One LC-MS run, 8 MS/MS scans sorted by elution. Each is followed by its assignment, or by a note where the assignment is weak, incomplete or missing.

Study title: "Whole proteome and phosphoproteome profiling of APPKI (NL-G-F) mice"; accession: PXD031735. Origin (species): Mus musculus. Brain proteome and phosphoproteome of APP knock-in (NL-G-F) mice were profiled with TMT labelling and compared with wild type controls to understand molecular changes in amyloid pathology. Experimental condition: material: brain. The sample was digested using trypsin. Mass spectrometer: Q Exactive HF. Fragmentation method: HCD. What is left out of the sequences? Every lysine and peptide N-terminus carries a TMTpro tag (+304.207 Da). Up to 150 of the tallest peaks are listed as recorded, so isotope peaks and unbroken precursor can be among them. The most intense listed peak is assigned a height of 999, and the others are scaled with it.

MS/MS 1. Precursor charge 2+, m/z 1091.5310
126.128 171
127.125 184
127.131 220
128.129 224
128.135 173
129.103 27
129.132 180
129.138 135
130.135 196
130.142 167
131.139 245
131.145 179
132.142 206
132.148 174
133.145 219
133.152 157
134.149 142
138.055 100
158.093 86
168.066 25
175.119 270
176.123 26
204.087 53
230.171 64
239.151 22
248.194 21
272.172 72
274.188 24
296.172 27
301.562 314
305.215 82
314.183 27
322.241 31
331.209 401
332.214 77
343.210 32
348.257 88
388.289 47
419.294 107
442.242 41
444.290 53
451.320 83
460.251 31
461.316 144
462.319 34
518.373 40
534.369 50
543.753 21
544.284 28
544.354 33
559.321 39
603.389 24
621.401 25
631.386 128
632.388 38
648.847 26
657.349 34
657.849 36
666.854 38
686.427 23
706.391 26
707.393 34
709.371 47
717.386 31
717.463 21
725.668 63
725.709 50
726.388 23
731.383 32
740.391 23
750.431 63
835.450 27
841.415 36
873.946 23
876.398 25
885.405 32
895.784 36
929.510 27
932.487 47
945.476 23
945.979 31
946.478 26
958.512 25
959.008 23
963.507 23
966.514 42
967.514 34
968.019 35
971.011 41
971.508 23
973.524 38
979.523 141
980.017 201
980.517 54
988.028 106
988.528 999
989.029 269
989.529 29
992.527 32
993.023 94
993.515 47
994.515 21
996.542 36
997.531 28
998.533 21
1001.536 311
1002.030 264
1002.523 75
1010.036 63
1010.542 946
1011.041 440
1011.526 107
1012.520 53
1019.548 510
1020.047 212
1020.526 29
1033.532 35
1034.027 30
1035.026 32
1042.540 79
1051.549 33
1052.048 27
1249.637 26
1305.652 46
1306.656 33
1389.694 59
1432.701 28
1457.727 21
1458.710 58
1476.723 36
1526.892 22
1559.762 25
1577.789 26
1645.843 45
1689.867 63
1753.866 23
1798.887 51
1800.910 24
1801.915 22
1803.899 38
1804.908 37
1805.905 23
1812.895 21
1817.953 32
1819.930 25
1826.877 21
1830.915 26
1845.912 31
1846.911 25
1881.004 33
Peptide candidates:
  RTS(+79.97)M(+15.99)GGTQQQFVEGVR at M+1 (0.50)
  RT(+79.97)SM(+15.99)GGTQQQFVEGVR at M+1 (0.50)
These differ only in where the modification sits.
Species: Mus musculus
Peak annotations (best match):
126.128 → reporter ion
127.125 → reporter ion
127.131 → reporter ion
128.129 → reporter ion
128.135 → reporter ion
129.132 → reporter ion
129.138 → reporter ion
130.135 → reporter ion
130.142 → reporter ion
131.139 → reporter ion
131.145 → reporter ion
132.142 → reporter ion
132.148 → reporter ion
133.145 → reporter ion
133.152 → reporter ion
134.149 → reporter ion
158.093 → y1-NH3
175.119 → y1
176.123 → y1 iso1
274.188 → y2
305.215 → cleaved tag
314.183 → y3-NH3
331.209 → y3
332.214 → y3 iso1
442.242 → y4-H2O
460.251 → y4
461.316 → b1
462.319 → b1 iso1
534.369 → a2
544.354 → b2-H2O
559.321 → y5
631.386 → b3-H3PO4
632.388 → b3-H3PO4 iso1
706.391 → y6
707.393 → y6 iso1
835.450 → b5-H3PO4
876.398 → b4
945.476 → y8-NH3
946.478 → y8-NH3 iso1
1249.637 → b9-H3PO4
1305.652 → y12
1306.656 → y12 iso1

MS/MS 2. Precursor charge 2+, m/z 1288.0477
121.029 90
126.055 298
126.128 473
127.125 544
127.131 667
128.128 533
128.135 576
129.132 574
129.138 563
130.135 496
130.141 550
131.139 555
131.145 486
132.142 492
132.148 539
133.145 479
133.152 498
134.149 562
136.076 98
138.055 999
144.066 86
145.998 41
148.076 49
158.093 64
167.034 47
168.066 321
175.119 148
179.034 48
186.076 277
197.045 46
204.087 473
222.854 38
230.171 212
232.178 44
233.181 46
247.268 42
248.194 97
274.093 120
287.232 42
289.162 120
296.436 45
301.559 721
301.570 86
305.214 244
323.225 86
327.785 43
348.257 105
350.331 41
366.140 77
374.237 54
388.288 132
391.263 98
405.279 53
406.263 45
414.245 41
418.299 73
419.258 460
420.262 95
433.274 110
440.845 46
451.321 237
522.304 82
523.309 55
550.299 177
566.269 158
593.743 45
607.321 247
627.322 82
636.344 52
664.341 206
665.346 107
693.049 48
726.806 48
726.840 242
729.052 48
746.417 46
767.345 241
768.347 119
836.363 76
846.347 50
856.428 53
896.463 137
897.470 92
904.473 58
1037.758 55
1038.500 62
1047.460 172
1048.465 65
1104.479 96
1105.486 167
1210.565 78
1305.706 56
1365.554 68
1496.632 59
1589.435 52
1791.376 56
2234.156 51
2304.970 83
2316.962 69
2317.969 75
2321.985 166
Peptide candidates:
  NMGGPYGGGNYGPGGS(+79.97)GGSGGYGGR at M+1 (0.95)
Chemical formula: C98[13C]7H154N31[15N]2O39PS | Bond coverage: 9 of 24 | Species: Mus musculus
Peak annotations:
126.128 → reporter ion
127.125 → reporter ion
127.131 → reporter ion
128.128 → reporter ion
128.135 → reporter ion
129.132 → reporter ion
129.138 → reporter ion
130.135 → reporter ion
130.141 → reporter ion
131.139 → reporter ion
131.145 → reporter ion
132.142 → reporter ion
132.148 → reporter ion
133.145 → reporter ion
133.152 → reporter ion
134.149 → reporter ion
136.076 → immonium Y
158.093 → y1-NH3
175.119 → y1
289.162 → y3
305.214 → cleaved tag
391.263 → a1
419.258 → b1
420.262 → b1 iso1
522.304 → a2
523.309 → a2 iso1
550.299 → b2
566.269 → y6
607.321 → b3
636.344 → a4
664.341 → b4
665.346 → b4 iso1
767.345 → y9
768.347 → y9 iso1
836.363 → y10-H3PO4
1038.500 → b8
1047.460 → y13-H3PO4
1048.465 → y13-H3PO4 iso1
1104.479 → y14-H3PO4
1105.486 → y14-H3PO4 iso1

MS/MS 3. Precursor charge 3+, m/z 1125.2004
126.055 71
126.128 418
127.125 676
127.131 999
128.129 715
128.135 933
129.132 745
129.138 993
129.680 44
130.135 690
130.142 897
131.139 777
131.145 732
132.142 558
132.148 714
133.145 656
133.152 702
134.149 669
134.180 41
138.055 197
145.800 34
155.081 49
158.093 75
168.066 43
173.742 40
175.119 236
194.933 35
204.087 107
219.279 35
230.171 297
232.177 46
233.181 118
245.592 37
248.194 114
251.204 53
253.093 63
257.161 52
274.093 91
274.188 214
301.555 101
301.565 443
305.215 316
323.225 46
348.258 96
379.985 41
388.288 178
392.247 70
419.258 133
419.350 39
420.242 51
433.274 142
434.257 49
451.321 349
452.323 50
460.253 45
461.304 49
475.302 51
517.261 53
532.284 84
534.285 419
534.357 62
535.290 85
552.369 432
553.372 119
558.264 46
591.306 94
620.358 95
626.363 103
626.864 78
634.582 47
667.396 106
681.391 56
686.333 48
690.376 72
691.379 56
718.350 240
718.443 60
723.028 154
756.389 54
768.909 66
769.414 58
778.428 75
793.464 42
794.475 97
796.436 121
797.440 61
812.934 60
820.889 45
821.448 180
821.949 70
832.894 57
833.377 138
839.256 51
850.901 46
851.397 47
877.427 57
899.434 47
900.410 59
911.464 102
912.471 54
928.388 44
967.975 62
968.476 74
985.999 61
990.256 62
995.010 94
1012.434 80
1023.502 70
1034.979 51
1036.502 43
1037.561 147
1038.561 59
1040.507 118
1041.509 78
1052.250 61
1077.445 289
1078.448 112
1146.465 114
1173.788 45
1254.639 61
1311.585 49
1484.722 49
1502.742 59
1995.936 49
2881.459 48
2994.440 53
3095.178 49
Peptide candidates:
  NDGVKESS(+79.97)ES(+79.97)TNTTIEDEDTK at M+2 (0.25)
  NDGVKESS(+79.97)ESTNT(+79.97)TIEDEDTK at M+2 (0.15)
  NDGVKESS(+79.97)EST(+79.97)NTTIEDEDTK at M+2 (0.15)
  NDGVKES(+79.97)SES(+79.97)TNTTIEDEDTK at M+2 (0.15)
  other (0.30)
These differ only in where the modification sits.
Peak annotations (best match):
126.128 → reporter ion
127.125 → reporter ion
127.131 → reporter ion
128.129 → reporter ion
128.135 → reporter ion
129.132 → reporter ion
129.138 → reporter ion
130.135 → reporter ion
130.142 → reporter ion
131.139 → reporter ion
131.145 → reporter ion
132.142 → reporter ion
132.148 → reporter ion
133.145 → reporter ion
133.152 → reporter ion
134.149 → reporter ion
305.215 → cleaved tag
419.258 → b1
451.321 → y1
452.323 → y1 iso1
517.261 → b2-NH3
534.285 → b2
534.357 → y2-H2O
535.290 → b2 iso1
552.369 → y2
553.372 → y2 iso1
591.306 → b3
626.363 → b6 2+
626.864 → b6 2+ iso1
667.396 → y3
690.376 → b4
691.379 → b4 iso1
718.443 → GVKE internal
768.909 → b9-H3PO4 2+
769.414 → b9-H3PO4 2+ iso1
778.428 → y4-H2O
796.436 → y4
797.440 → y4 iso1
911.464 → y5
912.471 → y5 iso1
1040.507 → y6
1041.509 → y6 iso1
1254.639 → y8

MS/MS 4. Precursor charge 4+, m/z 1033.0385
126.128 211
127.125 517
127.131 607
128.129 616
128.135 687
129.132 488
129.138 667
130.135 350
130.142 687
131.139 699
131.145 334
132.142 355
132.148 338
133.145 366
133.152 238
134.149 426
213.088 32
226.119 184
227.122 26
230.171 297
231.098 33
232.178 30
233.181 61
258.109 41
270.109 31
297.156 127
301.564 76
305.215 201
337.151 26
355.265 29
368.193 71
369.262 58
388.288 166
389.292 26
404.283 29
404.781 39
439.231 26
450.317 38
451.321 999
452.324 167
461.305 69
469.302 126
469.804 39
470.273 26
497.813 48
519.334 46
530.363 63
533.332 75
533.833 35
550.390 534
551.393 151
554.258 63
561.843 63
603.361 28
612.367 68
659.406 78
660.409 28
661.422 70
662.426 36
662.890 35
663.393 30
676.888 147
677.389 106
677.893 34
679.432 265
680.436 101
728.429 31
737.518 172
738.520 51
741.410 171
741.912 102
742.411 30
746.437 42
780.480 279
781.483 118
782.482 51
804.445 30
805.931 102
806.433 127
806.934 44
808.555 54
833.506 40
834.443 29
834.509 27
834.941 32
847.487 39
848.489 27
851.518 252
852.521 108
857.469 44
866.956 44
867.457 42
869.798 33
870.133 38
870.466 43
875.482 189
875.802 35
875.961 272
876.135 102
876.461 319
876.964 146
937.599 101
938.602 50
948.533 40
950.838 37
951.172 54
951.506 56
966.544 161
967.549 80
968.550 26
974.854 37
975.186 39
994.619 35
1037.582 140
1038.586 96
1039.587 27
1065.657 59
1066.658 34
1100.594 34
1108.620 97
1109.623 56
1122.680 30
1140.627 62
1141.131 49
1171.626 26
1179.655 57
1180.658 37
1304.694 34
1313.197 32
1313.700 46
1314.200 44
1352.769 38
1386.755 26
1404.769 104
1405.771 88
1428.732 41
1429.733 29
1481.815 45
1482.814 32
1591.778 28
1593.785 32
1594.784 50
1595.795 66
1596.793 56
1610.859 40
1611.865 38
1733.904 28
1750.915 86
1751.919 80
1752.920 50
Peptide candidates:
  KAEGAGTEEEGT(+79.97)PKESEPQAAADATEVK at M+2 (0.98)
Chemical formula: C148[13C]28H289N36[15N]8O65P | Bond coverage: 21 of 27 | Species: Mus musculus
Peak annotations:
126.128 → reporter ion
127.125 → reporter ion
127.131 → reporter ion
128.129 → reporter ion
128.135 → reporter ion
129.132 → reporter ion
129.138 → reporter ion
130.135 → reporter ion
130.142 → reporter ion
131.139 → reporter ion
131.145 → reporter ion
132.142 → reporter ion
132.148 → reporter ion
133.145 → reporter ion
133.152 → reporter ion
134.149 → reporter ion
213.088 → TE-H2O internal
226.119 → PQ internal
227.122 → PQ internal iso1
231.098 → TE internal
258.109 → AEG internal
297.156 → PQA internal
305.215 → cleaved tag
368.193 → PQAA internal
369.262 → b1 2+
404.781 → b2 2+
439.231 → PQAAA internal
451.321 → y1
452.324 → y1 iso1
469.302 → b3 2+
469.804 → b3 2+ iso1
497.813 → b4 2+
530.363 → PK internal
533.332 → b5 2+
533.833 → b5 2+ iso1
550.390 → y2
551.393 → y2 iso1
554.258 → PQAAAD internal
561.843 → b6 2+
603.361 → b7-H2O 2+
612.367 → b7 2+
659.406 → PKE internal
660.409 → PKE internal iso1
661.422 → y3-H2O
662.426 → y3-H2O iso1
676.888 → b8 2+
677.389 → b8 2+ iso1
677.893 → b8 2+ iso2
679.432 → y3
680.436 → y3 iso1
737.518 → b1
738.520 → b1 iso1
741.410 → b9 2+
741.912 → b9 2+ iso1
742.411 → b9 2+ iso2
746.437 → PKES internal
780.480 → y4
781.483 → y4 iso1
782.482 → y4 iso2
805.931 → b10 2+
806.433 → b10 2+ iso1
806.934 → b10 2+ iso2
808.555 → b2
833.506 → y5-H2O
834.443 → b11 2+
834.509 → y5-H2O iso1
834.941 → b11 2+ iso1
851.518 → y5
852.521 → y5 iso1
875.482 → PKESE internal
875.961 → b12-H3PO4 2+
876.461 → b12-H3PO4 2+ iso1
876.964 → b12-H3PO4 2+ iso2
937.599 → b3
938.602 → b3 iso1
948.533 → y6-H2O
966.544 → y6
967.549 → y6 iso1
968.550 → y6 iso2
994.619 → b4
1037.582 → y7
1038.586 → y7 iso1
1039.587 → y7 iso2
1065.657 → b5
1066.658 → b5 iso1
1108.620 → y8
1109.623 → y8 iso1
1122.680 → b6
1179.655 → y9
1180.658 → y9 iso1
1313.197 → b17-H3PO4 2+
1313.700 → b17-H3PO4 2+ iso1
1314.200 → b17-H3PO4 2+ iso2
1352.769 → b8
1386.755 → y11-H2O
1404.769 → y11
1405.771 → y11 iso1
1481.815 → b9
1482.814 → b9 iso1
1610.859 → b10
1611.865 → b10 iso1
1750.915 → b12-H3PO4
1751.919 → b12-H3PO4 iso1
1752.920 → b12-H3PO4 iso2

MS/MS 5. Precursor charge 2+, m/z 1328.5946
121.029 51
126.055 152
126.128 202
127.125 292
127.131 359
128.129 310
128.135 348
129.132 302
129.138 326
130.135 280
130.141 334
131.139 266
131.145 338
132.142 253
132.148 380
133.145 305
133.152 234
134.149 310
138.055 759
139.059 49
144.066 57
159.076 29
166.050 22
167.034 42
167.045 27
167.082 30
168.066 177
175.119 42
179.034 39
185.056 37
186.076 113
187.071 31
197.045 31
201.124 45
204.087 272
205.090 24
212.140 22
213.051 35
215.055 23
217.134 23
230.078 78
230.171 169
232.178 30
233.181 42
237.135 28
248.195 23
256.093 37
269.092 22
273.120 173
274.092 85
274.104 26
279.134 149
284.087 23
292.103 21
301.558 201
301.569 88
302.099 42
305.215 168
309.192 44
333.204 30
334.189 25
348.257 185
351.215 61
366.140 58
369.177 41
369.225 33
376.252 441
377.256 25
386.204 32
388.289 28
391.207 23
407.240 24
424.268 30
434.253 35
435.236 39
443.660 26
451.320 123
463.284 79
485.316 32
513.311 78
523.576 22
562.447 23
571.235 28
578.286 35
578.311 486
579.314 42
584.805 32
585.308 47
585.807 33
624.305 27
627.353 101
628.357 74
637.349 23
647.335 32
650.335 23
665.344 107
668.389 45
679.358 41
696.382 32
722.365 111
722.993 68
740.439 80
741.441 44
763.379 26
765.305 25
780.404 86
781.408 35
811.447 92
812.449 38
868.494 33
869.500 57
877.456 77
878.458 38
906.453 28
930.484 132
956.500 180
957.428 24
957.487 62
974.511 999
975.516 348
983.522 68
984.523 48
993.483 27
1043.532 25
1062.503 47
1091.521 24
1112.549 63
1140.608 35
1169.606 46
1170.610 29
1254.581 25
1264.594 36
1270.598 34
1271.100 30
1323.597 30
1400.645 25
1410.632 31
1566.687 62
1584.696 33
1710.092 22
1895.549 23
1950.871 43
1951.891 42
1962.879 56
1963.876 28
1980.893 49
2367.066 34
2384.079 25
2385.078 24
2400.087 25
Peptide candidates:
  ASDSGPSSSSSSSSS(+79.97)PPRTPFPY (0.85)
  ASDSGPSSSSSS(+79.97)SSSPPRTPFPY (0.05)
These differ only in where the modification sits.
Chemical formula: C103[13C]7H168N27[15N]2O45P | Error: +3.2 ppm | Bond coverage: 13 of 22 | Species: Mus musculus | Cleavage: one end was not made by the enzyme
Peak annotations (best match):
126.128 → reporter ion
127.125 → reporter ion
127.131 → reporter ion
128.129 → reporter ion
128.135 → reporter ion
129.132 → reporter ion
129.138 → reporter ion
130.135 → reporter ion
130.141 → reporter ion
131.139 → reporter ion
131.145 → reporter ion
132.142 → reporter ion
132.148 → reporter ion
133.145 → reporter ion
133.152 → reporter ion
134.149 → reporter ion
279.134 → y2
305.215 → cleaved tag
348.257 → a1
351.215 → PPR internal
376.252 → b1
377.256 → b1 iso1
463.284 → b2
578.311 → b3
579.314 → b3 iso1
624.305 → y5
637.349 → a4
647.335 → b4-H2O
665.344 → b4
696.382 → PPRTPF internal
722.365 → b5
763.379 → y6-NH3
780.404 → y6
781.408 → y6 iso1
877.456 → y7
878.458 → a7
906.453 → b7
956.500 → y8-H2O
957.487 → y8-NH3
974.511 → y8
975.516 → y8 iso1
993.483 → b8
1043.532 → y9-H3PO4
1062.503 → b9-H2O
1254.581 → b11
1323.597 → b12-H2O
1410.632 → b13-H2O
1584.696 → b15-H3PO4
1980.893 → y20-H3PO4

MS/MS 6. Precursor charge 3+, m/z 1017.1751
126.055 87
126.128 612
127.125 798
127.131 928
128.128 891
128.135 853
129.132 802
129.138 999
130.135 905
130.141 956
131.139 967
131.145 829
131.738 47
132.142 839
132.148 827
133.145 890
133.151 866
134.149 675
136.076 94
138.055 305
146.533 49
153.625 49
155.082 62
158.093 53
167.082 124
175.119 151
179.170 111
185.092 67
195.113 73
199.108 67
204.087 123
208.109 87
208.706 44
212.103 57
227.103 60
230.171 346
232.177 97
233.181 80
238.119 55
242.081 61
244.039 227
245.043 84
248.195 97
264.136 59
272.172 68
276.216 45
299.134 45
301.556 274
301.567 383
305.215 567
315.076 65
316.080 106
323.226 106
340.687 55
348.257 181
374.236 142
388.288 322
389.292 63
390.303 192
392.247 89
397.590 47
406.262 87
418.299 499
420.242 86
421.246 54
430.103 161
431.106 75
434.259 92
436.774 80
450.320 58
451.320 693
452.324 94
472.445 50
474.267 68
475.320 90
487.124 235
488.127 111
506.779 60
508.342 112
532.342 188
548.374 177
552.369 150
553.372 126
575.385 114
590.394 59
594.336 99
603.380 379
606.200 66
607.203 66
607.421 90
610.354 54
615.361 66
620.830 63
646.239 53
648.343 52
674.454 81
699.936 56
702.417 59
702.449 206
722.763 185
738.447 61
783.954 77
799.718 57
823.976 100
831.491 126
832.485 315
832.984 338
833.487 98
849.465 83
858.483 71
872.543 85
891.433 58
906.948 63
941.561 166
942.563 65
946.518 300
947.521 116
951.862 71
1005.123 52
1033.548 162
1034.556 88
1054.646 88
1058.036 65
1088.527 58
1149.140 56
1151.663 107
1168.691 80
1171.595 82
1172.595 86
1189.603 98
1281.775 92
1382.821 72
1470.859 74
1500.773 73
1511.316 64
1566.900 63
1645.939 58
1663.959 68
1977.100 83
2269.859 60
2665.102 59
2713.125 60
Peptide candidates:
  LGGAVEDSSS(+79.97)PPSTLNLS(+79.97)GAHRK at M+1 (0.95)
  LGGAVEDSS(+79.97)SPPSTLNLS(+79.97)GAHRK at M+1 (0.05)
These differ only in where the modification sits.
Chemical formula: C111[13C]14H210N32[15N]4O47P2 | Bond coverage: 11 of 22 | Species: Mus musculus
Peak annotations (best match):
126.128 → reporter ion
127.125 → reporter ion
127.131 → reporter ion
128.128 → reporter ion
128.135 → reporter ion
129.132 → reporter ion
129.138 → reporter ion
130.135 → reporter ion
130.141 → reporter ion
131.139 → reporter ion
131.145 → reporter ion
132.142 → reporter ion
132.148 → reporter ion
133.145 → reporter ion
133.151 → reporter ion
134.149 → reporter ion
305.215 → cleaved tag
390.303 → a1
418.299 → b1
436.774 → y5 2+
451.320 → y1
452.324 → y1 iso1
475.320 → b2
532.342 → b3
575.385 → a4
590.394 → y2-NH3
603.380 → b4
607.421 → y2
674.454 → a5
702.449 → b5
783.954 → y12-H3PO4 2+
831.491 → b6
832.485 → y13-H3PO4 2+
832.984 → y13-H3PO4 2+ iso1
833.487 → y13-H3PO4 2+ iso2
872.543 → y5
941.561 → y6-H3PO4
942.563 → y6-H3PO4 iso1
946.518 → b7
947.521 → b7 iso1
1033.548 → b8
1034.556 → b8 iso1
1054.646 → y7-H3PO4
1168.691 → y8-H3PO4
1189.603 → b10-H3PO4
1281.775 → y9-H3PO4
1382.821 → y10-H3PO4
1566.900 → y12-H3PO4
1663.959 → y13-H3PO4

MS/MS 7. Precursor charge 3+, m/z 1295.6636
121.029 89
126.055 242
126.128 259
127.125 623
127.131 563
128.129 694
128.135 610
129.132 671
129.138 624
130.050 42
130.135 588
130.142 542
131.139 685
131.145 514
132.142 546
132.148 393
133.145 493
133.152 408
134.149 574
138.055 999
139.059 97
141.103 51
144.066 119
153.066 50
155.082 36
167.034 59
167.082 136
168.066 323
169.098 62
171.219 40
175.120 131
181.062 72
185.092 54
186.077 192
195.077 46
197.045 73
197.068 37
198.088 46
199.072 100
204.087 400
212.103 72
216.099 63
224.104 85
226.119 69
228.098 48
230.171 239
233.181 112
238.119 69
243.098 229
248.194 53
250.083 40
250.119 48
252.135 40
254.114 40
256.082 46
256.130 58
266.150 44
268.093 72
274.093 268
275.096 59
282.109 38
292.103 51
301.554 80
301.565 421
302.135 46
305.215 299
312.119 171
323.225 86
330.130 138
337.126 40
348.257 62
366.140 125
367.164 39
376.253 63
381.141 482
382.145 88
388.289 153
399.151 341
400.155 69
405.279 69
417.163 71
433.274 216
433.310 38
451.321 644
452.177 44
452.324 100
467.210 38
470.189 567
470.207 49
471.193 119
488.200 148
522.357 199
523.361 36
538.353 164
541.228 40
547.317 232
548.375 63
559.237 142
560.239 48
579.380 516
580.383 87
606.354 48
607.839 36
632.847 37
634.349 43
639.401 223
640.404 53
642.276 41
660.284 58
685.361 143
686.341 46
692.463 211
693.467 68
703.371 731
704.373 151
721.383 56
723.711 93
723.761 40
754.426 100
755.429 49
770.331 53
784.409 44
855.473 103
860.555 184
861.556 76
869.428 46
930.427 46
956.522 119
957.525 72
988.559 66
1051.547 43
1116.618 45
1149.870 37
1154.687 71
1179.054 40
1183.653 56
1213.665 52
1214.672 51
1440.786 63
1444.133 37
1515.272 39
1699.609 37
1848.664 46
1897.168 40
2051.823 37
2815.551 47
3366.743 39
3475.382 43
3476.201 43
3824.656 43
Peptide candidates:
  QNSSPPS(+79.97)SLNKNN(+0.98)SAIDSGINLTTDTSK at M+1 (0.30)
  QNSSPPS(+79.97)SLNKN(+0.98)NSAIDSGINLTTDTSK at M+1 (0.20)
  QNSSPPS(+79.97)SLN(+0.98)KNNSAIDSGINLTTDTSK at M+1 (0.20)
  QNSS(+79.97)PPSSLNKNNSAIDSGINLTTDTSK at M+2 (0.10)
  other (0.20)
Peak annotations (best match):
126.128 → reporter ion
127.125 → reporter ion
127.131 → reporter ion
128.129 → reporter ion
128.135 → reporter ion
129.132 → reporter ion
129.138 → reporter ion
130.135 → reporter ion
130.142 → reporter ion
131.139 → reporter ion
131.145 → reporter ion
132.142 → reporter ion
132.148 → reporter ion
133.145 → reporter ion
133.152 → reporter ion
134.149 → reporter ion
305.215 → cleaved tag
405.279 → a1
433.274 → b1
433.310 → y1-H2O
451.321 → y1
452.324 → y1 iso1
538.353 → y2
547.317 → b2
606.354 → a3
634.349 → b3
639.401 → y3
640.404 → y3 iso1
703.371 → b4-H2O
704.373 → b4-H2O iso1
721.383 → b4
754.426 → y4
755.429 → y4 iso1
855.473 → y5
956.522 → y6
957.525 → y6 iso1
1183.653 → y8
1440.786 → y11
1515.272 → b23 2+

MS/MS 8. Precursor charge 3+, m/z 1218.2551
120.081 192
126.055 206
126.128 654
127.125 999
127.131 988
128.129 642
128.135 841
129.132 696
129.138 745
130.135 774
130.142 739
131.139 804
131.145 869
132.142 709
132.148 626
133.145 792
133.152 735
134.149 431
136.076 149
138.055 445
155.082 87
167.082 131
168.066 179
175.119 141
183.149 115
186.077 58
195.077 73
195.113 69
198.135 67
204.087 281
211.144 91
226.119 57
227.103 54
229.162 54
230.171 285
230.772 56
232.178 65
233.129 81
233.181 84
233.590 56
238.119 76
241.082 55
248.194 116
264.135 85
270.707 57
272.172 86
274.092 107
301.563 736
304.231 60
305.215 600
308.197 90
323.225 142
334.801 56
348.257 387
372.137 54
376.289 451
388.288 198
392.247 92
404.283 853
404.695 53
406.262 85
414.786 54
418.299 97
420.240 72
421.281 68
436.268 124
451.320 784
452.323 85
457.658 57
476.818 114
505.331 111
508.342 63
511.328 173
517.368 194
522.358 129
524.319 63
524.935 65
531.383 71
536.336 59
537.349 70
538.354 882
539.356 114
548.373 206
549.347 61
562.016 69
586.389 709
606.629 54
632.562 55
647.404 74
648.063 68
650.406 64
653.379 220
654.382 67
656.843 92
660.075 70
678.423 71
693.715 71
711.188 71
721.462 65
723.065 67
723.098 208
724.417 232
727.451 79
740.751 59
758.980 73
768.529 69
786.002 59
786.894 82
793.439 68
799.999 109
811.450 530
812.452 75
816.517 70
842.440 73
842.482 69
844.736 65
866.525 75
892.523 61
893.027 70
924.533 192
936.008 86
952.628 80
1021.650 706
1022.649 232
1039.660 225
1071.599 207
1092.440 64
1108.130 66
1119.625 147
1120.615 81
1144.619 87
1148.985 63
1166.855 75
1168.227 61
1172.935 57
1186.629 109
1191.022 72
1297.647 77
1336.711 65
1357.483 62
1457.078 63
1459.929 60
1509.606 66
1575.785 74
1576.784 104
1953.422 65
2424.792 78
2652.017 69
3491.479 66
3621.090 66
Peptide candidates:
  VLS(+79.97)PLRSPPLLGS(+79.97)ES(+79.97)PYEDFLSADSK (0.95)
Chemical formula: C142[13C]14H251N32[15N]4O57P3 | Error: +0.6 ppm | Bond coverage: 11 of 25 | Species: Mus musculus
Peak annotations:
120.081 → immonium F
126.128 → reporter ion
127.125 → reporter ion
127.131 → reporter ion
128.129 → reporter ion
128.135 → reporter ion
129.132 → reporter ion
129.138 → reporter ion
130.135 → reporter ion
130.142 → reporter ion
131.139 → reporter ion
131.145 → reporter ion
132.142 → reporter ion
132.148 → reporter ion
133.145 → reporter ion
133.152 → reporter ion
134.149 → reporter ion
136.076 → immonium Y
183.149 → PL-CO internal
195.113 → PP internal
211.144 → PL internal
305.215 → cleaved tag
308.197 → PPL internal
376.289 → a1
404.283 → b1
421.281 → PPLL internal
451.320 → y1
452.323 → y1 iso1
476.818 → b6-H3PO4 2+
517.368 → b2
538.354 → y2
539.356 → y2 iso1
586.389 → b3-H3PO4
653.379 → y3
654.382 → y3 iso1
724.417 → y4
758.980 → b12-H3PO4 2+
793.439 → y5-H2O
811.450 → y5
812.452 → y5 iso1
842.482 → b13-H3PO4 2+
924.533 → y6
952.628 → b6-H3PO4
1039.660 → b7-H3PO4
1071.599 → y7
1119.625 → b7-H2O
1186.629 → y8
1459.929 → b11-H3PO4
1575.785 → y11
1576.784 → y11 iso1